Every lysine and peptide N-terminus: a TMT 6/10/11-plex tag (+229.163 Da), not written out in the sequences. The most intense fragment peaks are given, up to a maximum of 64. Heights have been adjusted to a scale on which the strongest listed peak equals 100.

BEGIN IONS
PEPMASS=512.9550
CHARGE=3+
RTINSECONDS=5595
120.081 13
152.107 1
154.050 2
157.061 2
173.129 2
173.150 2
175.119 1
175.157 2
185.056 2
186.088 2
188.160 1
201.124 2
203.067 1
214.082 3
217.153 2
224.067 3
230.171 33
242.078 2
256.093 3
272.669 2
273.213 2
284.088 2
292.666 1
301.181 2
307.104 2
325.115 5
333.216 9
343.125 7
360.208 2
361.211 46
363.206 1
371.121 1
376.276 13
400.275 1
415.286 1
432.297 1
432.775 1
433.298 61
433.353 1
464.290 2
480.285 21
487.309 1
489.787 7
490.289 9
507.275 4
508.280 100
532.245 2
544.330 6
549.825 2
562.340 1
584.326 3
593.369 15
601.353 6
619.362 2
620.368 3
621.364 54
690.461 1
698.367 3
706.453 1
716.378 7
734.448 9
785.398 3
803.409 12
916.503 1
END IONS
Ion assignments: no assignments
Best candidate: no peptide assigned

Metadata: Material from Homo sapiens was analysed. Sample conditions: strain: HUDEP2; material: cells; mixed conditions: wild type and HBB knockout. The digestion used trypsin. Data were collected with HCD fragmentation on LTQ Orbitrap.